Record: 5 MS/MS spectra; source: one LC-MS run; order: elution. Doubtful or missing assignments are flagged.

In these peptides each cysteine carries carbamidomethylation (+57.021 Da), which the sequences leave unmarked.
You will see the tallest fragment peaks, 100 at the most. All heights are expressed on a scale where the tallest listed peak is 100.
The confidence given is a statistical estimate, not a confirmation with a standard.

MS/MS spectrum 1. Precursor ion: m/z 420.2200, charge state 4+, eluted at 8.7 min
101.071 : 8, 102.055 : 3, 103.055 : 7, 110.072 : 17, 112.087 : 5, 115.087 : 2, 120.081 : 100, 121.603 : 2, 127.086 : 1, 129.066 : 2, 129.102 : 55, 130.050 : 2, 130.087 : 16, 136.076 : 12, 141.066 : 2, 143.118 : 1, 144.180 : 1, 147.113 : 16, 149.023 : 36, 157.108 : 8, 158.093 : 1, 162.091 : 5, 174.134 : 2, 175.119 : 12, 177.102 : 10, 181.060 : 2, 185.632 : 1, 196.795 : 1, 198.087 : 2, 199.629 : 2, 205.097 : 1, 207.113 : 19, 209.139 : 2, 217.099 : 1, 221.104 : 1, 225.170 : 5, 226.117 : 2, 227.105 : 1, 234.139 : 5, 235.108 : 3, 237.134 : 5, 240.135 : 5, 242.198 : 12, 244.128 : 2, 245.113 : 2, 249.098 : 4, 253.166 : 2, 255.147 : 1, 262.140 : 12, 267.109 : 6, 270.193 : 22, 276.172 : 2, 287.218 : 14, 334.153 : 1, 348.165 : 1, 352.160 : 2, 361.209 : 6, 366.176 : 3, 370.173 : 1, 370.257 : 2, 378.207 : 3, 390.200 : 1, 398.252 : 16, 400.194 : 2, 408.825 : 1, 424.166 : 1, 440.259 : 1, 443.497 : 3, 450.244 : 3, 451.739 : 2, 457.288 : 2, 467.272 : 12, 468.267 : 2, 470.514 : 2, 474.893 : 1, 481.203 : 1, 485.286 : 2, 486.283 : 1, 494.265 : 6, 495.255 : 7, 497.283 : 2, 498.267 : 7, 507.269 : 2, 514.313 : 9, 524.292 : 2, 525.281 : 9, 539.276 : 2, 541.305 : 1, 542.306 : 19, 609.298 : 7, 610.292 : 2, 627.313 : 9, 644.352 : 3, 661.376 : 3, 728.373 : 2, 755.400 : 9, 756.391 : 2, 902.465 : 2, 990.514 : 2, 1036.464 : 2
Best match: RIQSGFSFKEHVDK (prob. 0.90)
Share of listed intensity explained: 72%
Identified fragments: [(147.113, "y1"), (262.140, "y2"), (361.209, "y3"), (498.267, "y4"), (627.313, "y5"), (755.400, "y6"), (378.207, "y6^2"), (902.465, "y7"), (451.739, "y7^2"), (495.255, "y8^2"), (270.193, "b2"), (398.252, "b3"), (199.629, "b3^2"), (485.286, "b4"), (542.306, "b5"), (129.102, "y1-H2O"), (130.087, "y1-NH3"), (244.128, "y2-H2O"), (245.113, "y2-NH3"), (609.298, "y5-H2O"), (253.166, "b2-NH3"), (127.086, "b2-NH3^2"), (467.272, "b4-H2O"), (234.139, "b4-H2O^2"), (524.292, "b5-H2O"), (525.281, "b5-NH3"), (242.198, "a2"), (370.257, "a3"), (457.288, "a4"), (514.313, "a5"), (177.102, "GF-CO internal"), (205.097, "GF internal"), (207.113, "FS-CO internal"), (209.139, "HV-CO internal"), (217.099, "FS-H2O internal"), (235.108, "FS internal"), (237.134, "HV internal"), (249.098, "EH-H2O internal"), (267.109, "EH internal"), (276.172, "FK internal"), (348.165, "EHV-H2O internal"), (352.160, "HVD internal"), (366.176, "EHV internal"), (481.203, "EHVD internal"), (101.071, "Imm-Q"), (102.055, "Imm-E"), (110.072, "Imm-H"), (112.087, "Imm-R-NH3"), (120.081, "Imm-F")]

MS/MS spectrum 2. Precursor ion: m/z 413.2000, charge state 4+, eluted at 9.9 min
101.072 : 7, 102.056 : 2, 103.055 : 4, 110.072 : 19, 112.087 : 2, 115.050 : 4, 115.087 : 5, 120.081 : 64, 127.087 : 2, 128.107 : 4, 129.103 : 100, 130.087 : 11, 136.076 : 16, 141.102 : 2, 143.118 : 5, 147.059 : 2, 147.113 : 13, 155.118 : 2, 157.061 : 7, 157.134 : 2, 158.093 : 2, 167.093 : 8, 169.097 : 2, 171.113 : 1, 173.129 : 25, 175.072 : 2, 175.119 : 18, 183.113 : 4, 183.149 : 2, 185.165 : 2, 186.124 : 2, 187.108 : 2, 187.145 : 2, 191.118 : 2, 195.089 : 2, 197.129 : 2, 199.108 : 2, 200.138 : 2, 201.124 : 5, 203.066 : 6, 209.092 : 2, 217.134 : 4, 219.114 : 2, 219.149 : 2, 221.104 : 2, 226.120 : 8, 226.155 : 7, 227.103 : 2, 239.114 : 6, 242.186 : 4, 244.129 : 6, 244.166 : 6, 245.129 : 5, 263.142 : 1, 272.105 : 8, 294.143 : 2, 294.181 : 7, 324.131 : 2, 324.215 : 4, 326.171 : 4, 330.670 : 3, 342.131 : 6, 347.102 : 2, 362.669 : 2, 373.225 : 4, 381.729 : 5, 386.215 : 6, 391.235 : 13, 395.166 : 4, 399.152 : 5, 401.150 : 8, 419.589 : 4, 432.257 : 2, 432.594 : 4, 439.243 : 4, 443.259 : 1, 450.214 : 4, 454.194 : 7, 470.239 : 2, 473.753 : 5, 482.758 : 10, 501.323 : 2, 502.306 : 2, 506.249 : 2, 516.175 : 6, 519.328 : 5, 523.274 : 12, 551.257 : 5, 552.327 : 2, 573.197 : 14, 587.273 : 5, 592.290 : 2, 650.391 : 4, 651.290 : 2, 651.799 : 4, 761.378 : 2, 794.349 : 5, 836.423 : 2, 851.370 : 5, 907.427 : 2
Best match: (+43.01)-MPEDGLSDDKKPFK (prob. 0.99)
Share of listed intensity explained: 47%
Identified fragments: [(147.113, "y1"), (294.181, "y2"), (391.235, "y3"), (519.328, "y4"), (324.215, "y5^2"), (381.729, "y6^2"), (439.243, "y7^2"), (482.758, "y8^2"), (272.105, "b2"), (401.150, "b3"), (516.175, "b4"), (573.197, "b5"), (129.103, "y1-H2O"), (130.087, "y1-NH3"), (373.225, "y3-H2O"), (502.306, "y4-NH3"), (473.753, "y8-H2O^2"), (147.059, "a1"), (342.131, "PED internal"), (399.152, "PEDG internal"), (102.056, "Imm-E"), (120.081, "Imm-F")]

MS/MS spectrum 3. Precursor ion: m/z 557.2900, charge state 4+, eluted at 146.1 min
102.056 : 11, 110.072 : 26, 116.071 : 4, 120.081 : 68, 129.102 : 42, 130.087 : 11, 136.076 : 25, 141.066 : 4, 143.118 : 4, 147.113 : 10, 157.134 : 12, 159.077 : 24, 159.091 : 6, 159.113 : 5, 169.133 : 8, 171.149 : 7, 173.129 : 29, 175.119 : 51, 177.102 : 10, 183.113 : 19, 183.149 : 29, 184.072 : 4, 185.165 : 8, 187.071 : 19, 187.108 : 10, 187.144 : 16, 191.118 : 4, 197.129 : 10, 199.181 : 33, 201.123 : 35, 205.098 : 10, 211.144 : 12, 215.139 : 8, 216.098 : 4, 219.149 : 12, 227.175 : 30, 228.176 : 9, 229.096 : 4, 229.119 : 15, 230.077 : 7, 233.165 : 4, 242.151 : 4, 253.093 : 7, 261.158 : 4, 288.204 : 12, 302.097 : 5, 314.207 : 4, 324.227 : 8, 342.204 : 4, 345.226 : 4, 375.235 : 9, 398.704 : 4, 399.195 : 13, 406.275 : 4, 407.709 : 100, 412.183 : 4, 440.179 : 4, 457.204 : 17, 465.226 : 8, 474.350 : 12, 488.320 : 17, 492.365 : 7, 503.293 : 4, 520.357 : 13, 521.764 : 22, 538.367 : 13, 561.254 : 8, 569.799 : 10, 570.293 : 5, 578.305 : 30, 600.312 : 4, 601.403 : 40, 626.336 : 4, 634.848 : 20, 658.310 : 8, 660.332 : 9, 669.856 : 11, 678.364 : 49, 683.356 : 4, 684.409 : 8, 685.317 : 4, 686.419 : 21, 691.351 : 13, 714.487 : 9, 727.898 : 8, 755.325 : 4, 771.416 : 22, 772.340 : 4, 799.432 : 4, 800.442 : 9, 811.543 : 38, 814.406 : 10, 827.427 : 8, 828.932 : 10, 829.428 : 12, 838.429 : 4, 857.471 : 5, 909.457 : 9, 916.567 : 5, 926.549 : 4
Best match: LDNNLDSVSLLIDHVCSRR (prob. 0.99)
Share of listed intensity explained: 38%
Identified fragments: [(175.119, "y1"), (814.406, "y6"), (407.709, "y6^2"), (465.226, "y7^2"), (521.764, "y8^2"), (578.305, "y9^2"), (634.848, "y10^2"), (678.364, "y11^2"), (727.898, "y12^2"), (771.416, "y13^2"), (828.932, "y14^2"), (229.119, "b2"), (457.204, "b4"), (570.293, "b5"), (685.317, "b6"), (772.340, "b7"), (561.254, "y4-NH3"), (660.332, "y5-NH3"), (398.704, "y6-H2O^2"), (399.195, "y6-NH3^2"), (569.799, "y9-NH3^2"), (626.336, "y10-NH3^2"), (669.856, "y11-NH3^2"), (440.179, "b4-NH3"), (755.325, "b7-NH3"), (201.123, "a2"), (314.207, "SLL internal"), (342.204, "LID internal"), (110.072, "Imm-H"), (829.428, "y14^2+i")]

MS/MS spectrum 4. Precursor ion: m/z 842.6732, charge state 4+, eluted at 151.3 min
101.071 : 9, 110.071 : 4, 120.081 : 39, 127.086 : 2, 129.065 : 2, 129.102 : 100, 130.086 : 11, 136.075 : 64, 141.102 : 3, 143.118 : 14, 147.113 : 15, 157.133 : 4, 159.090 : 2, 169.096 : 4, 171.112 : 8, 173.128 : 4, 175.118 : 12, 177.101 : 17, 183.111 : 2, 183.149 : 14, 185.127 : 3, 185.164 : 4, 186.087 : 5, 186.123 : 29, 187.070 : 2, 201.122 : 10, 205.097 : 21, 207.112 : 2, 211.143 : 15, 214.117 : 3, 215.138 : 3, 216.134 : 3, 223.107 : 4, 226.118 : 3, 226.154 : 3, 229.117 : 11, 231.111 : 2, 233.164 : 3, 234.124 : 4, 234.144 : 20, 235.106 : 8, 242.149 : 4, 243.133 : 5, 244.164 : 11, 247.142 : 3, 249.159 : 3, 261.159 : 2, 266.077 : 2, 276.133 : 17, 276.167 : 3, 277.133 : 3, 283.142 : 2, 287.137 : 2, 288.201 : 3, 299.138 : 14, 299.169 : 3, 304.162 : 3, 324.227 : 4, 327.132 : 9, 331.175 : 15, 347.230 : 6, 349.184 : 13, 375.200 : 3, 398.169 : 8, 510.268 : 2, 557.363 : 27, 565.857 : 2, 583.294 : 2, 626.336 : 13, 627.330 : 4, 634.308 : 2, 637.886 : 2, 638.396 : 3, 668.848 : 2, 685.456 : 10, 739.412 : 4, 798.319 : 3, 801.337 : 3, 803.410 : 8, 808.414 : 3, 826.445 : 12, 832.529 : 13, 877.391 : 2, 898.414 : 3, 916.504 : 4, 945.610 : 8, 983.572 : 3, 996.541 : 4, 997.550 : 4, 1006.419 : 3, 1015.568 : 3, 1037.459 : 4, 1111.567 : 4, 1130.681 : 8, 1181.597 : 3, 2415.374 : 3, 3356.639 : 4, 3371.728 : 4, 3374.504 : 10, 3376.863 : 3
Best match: GKYYAVNFPM(+15.99)RDGIDDESYGQIFKPIISK (prob. 0.90)
Share of listed intensity explained: 50%
Identified fragments: [(147.113, "y1"), (234.144, "y2"), (347.230, "y3"), (557.363, "y5"), (685.456, "y6"), (832.529, "y7"), (945.610, "y8"), (1130.681, "y10"), (565.857, "y10^2"), (186.123, "b2"), (349.184, "b3"), (583.294, "b5"), (129.102, "y1-H2O"), (130.086, "y1-NH3"), (216.134, "y2-H2O"), (169.096, "b2-NH3"), (331.175, "b3-H2O"), (283.142, "b5-H2O^2"), (299.169, "GQI internal"), (324.227, "PII internal"), (398.169, "YYA internal"), (101.071, "Imm-Q"), (120.081, "Imm-F"), (136.075, "Imm-Y")]

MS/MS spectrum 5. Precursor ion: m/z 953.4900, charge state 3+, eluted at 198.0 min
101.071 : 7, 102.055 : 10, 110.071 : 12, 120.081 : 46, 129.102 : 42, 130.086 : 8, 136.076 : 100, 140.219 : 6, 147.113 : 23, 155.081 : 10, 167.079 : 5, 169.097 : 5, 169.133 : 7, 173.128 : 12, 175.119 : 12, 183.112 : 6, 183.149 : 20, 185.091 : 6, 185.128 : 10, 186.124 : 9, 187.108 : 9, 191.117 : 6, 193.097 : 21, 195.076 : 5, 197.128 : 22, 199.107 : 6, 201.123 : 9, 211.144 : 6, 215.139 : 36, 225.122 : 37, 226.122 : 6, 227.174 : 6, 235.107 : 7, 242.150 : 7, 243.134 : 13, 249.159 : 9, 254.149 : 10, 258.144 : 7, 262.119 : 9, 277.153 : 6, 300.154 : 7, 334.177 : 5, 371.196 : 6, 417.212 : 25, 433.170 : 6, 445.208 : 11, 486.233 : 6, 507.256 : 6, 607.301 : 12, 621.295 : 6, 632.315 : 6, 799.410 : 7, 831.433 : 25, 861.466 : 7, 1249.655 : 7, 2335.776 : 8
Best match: ELGYLTVENGIAPNHGLTFPLNSCLK picked at isotope +1 (prob. 0.70) or ELGYLTVEN(+0.98)GIAPNHGLTFPLNSCLK (prob. 0.20)
A deamidated peptide is hard to tell from a heavier isotope of the unmodified one.
Identified fragments (best match): [(147.113, "y1"), (507.256, "y4"), (621.295, "y5"), (831.433, "y7"), (1249.655, "y11"), (799.410, "y14^2"), (243.134, "b2"), (300.154, "b3"), (129.102, "y1-H2O"), (130.086, "y1-NH3"), (225.122, "b2-H2O"), (445.208, "b4-H2O"), (102.055, "a1"), (215.139, "a2"), (169.097, "AP internal"), (173.128, "TV-CO internal"), (183.112, "TV-H2O internal"), (183.149, "PL-CO internal"), (185.128, "IA internal"), (201.123, "TV internal"), (211.144, "PL internal"), (242.150, "GIA internal"), (249.159, "YL-CO internal"), (277.153, "YL internal"), (334.177, "LGY internal"), (110.071, "Imm-H"), (120.081, "Imm-F"), (136.076, "Imm-Y")]

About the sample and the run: Species: Homo sapiens. Proteome profiling of primary human endothelial cells and fibroblasts stimulated with interleukin 1-beta, fractionated into secreted, cytoplasmic and nuclear proteins, to define cell type-specific inflammatory signatures. This dataset holds only the nuclear protein fraction of untreated (control) human umbilical vein endothelial cells. Experimental condition: strain: primary human umbilical vein endothelial cells (HUVEC); material: cells; extract: nuclear protein fraction; treatment: untreated control; method: Q Exactive, data-dependent label-free. Digested with trypsin. MS2 fragmentation method: HCD.